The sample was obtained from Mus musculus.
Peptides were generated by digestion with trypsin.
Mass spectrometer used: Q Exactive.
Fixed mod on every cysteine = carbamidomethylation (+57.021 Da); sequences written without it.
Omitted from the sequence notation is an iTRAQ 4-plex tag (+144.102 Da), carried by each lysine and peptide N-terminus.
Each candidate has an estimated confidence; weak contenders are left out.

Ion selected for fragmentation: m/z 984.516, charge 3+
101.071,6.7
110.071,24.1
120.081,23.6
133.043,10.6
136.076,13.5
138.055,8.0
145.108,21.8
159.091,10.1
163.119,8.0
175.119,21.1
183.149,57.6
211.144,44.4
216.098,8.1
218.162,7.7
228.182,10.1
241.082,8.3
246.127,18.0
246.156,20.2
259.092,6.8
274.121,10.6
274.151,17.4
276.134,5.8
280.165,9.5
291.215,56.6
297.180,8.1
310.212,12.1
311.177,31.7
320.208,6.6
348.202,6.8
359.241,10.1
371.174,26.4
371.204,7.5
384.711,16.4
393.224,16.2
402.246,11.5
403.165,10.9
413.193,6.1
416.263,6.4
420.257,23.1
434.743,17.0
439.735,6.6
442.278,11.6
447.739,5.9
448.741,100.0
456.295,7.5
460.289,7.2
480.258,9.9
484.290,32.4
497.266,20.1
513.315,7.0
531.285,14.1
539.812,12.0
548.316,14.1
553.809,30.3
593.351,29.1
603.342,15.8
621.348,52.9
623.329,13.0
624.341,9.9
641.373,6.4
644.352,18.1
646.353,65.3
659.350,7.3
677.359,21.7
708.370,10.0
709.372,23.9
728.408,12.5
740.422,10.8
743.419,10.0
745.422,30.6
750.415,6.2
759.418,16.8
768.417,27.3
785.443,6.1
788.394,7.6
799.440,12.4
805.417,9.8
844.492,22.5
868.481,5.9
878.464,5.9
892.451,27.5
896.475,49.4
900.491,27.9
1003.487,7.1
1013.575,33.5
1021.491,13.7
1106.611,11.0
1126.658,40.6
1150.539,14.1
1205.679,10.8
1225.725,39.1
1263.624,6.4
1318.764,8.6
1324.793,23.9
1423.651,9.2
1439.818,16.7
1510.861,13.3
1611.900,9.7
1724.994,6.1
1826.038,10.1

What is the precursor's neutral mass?
From (m/z − 1.00728) × 3 we get 2950.526 Da.

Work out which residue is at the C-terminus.
Lysine, symbol K.

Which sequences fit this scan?
  EPLHFQPLVLPICLEESQEQEK (confidence 0.99)

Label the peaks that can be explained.
- y1, 291.22
- y2, 420.26
- y3, 548.32
- y4, 677.36
- y5, 805.42
- y6, 892.45
- y7, 1021.49
- y8, 1150.54
- y9, 1263.62
- y10, 1423.65
- b1, 274.15
- b2, 371.20
- b3, 484.29
- b4, 621.35
- b4 2+, 311.18
- b5, 768.42
- b5 2+, 384.71
- b6, 896.48
- b6 2+, 448.74
- b7 2+, 497.27
- b8, 1106.61
- b8 2+, 553.81
- b9, 1205.68
- b9 2+, 603.34
- b10, 1318.76
- y2-H2O, 402.25
- y3-NH3, 531.29
- y4-H2O, 659.35
- y5-NH3, 788.39
- y7-H2O, 1003.49
- b6-H2O, 878.46
- b6-H2O 2+, 439.74
- a1, 246.16
- a3, 456.30
- a4, 593.35
- a5, 740.42
- a6, 868.48
- int(PL-CO), 183.15
- int(PL), 211.14
- int(SQ), 216.10
- int(EE-H2O), 241.08
- int(IC-CO), 246.13
- int(EE), 259.09
- int(IC), 274.12
- int(FQ), 276.13
- int(PLV), 310.21
- int(PLH), 348.20
- int(PIC), 371.17
- int(CLE), 403.17
- int(HFQ), 413.19
- int(PLHFQ), 623.33
- immonium Q, 101.07
- immonium H, 110.07
- immonium F, 120.08
- immonium C(cam), 133.04
- intact tag, 145.11

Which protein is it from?
Y-linked serine-like protease (Prssly, A0A060GQ68), residues 346 to 367.

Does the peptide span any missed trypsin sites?
No missed cleavages.

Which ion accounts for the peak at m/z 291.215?
m/z 291.215 corresponds to y1, i.e. the last residue (K), charge 1+.

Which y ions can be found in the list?
y1, y2, y3, y4, y5, y6, y7, y8, y9 and y10.